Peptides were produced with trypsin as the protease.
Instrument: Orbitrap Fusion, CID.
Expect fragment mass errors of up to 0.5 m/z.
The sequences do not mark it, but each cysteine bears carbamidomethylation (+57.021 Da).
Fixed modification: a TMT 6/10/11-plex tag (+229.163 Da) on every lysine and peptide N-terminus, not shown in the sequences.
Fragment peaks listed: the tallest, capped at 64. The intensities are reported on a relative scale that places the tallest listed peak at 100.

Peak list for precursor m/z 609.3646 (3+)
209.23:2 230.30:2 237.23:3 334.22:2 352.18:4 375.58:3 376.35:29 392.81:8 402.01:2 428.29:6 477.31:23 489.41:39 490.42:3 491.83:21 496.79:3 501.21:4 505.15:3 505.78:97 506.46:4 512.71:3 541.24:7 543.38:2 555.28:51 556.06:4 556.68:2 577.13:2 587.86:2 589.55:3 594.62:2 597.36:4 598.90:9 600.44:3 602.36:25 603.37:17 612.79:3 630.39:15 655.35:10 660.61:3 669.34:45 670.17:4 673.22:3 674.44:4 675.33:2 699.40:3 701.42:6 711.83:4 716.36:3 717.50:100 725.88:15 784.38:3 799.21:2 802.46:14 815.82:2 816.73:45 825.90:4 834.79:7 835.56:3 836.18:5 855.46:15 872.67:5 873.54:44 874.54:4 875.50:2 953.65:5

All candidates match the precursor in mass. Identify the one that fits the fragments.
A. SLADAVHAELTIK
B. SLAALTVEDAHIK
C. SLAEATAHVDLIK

The answer is C, SLAEATAHVDLIK. Matched b and y ions per candidate: 7 for A, 6 for B and 20 for C.

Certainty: confident, 99%
Annotation: {"376.35": "y1", "489.41": "y2", "717.50": "y4", "816.73": "y5", "953.65": "y6", "477.31": "y6^2", "598.90": "y9^2", "630.39": "b4", "701.42": "b5", "802.46": "b6", "873.54": "b7", "505.78": "b8^2", "555.28": "b9^2", "669.34": "b11^2", "725.88": "b12^2", "392.81": "b6-H2O^2", "855.46": "b7-H2O", "602.36": "y3 or a4", "490.42": "y2 iso1", "874.54": "b7 iso1"}